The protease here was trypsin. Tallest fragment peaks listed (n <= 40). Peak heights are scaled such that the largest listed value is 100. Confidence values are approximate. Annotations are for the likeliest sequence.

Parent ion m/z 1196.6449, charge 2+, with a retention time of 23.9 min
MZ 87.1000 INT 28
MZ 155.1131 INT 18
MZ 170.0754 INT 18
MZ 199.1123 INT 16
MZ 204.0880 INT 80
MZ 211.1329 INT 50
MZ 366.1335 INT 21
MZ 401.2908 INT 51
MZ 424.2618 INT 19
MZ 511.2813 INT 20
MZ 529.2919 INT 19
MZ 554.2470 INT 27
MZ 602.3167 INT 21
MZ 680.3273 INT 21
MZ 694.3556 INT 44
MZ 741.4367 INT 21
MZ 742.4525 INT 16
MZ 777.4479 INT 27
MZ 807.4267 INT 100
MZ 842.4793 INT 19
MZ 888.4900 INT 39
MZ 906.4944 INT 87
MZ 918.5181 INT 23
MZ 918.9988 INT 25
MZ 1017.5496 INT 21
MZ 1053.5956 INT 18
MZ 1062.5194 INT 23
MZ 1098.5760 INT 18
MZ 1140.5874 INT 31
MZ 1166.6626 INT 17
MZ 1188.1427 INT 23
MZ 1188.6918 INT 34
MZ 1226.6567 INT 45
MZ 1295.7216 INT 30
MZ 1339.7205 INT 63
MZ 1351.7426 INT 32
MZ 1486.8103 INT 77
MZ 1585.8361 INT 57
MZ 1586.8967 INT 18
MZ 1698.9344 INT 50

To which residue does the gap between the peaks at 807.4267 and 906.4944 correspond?
The observed gap, 99.0677, agrees with the residue mass of valine (V), 99.0684.

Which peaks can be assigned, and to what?
* 401.2908 = y3 +LIR
* 741.4367 = y6 +PNE
* 842.4793 = y7 +T
* 1098.5760 = y11
* 1226.6567 = y12 +Q
* 1339.7205 = y13 +I
* 1486.8103 = y14 +F
* 1585.8361 = y15 +V
* 1698.9344 = y16 +L
* 918.5181 = y17++ +H
* 694.3556 = b6
* 807.4267 = b7 +L
* 906.4944 = b8 +V
* 1053.5956 = b9 +F
* 1166.6626 = b10 +I
* 1351.7426 = b12 +QG
* 1017.5496 = y19-H2O++
* 888.4900 = b8-H2O
* 1188.1427 = precursor-NH3++
* 199.1123 = int(TP)
* 742.4525 = y6 13C

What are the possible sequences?
IINSEHLVFIQGGAATPNELIR
Posterior probability: 99%

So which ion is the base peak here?
That's b7 at m/z 807.4267, in other words the first 7 residues (IINSEHL), charge 1+.

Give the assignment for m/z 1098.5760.
m/z 1098.5760 is identified as y11, representing the last 11 residues (GGAATPNELIR), charge 1+.

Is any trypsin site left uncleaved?
It has none.